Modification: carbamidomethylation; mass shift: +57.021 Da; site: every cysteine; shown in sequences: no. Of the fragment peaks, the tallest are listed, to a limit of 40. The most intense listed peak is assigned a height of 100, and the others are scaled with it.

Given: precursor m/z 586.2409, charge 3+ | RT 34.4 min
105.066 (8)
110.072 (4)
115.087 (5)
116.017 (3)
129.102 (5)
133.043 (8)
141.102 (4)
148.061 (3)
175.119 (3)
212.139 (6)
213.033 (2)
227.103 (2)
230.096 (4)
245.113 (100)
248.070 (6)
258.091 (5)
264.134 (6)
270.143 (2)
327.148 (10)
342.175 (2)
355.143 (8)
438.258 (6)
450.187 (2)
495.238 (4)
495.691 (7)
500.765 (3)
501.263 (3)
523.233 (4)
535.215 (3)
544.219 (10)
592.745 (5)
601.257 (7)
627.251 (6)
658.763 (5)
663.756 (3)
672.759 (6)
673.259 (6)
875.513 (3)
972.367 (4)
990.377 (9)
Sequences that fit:
#1 SCDKTHTCPPCPAPE (prob. 0.99)
PTMs: only the fixed ones
Calculated mass: 1755.7015 Da
Share of listed intensity explained: 67%
Backbone bonds with an ion: 7 of 14
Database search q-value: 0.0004
Precursor neutral mass: 1755.701 Da
Peptide ends: one end was not made by the enzyme
Residues the ladder does not order: S1-C2, D3-C8, P12-A13
Fragment annotation:
245.113: y2
544.219: b9 2+
990.377: b8
133.043: imm. C(cam)
355.143: internal-CPP
495.691: b8 2+
673.259: b11 2+ isotope
672.759: b11 2+
248.070: b2
258.091: internal-CP
592.745: b10 2+
110.072: imm. H
972.367: b8-H2O
523.233: internal-PPCPA
230.096: internal-CP-CO
535.215: b9-H2O 2+
663.756: b11-H2O 2+
148.061: y1
227.103: y2-H2O

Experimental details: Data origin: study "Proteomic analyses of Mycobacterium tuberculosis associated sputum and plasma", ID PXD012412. The study's record names Mycobacterium tuberculosis and Homo sapiens. Conditions of this sample: extract: FASP tryptic digest. Digest: trypsin. Instrument and fragmentation method: Q Exactive, HCD.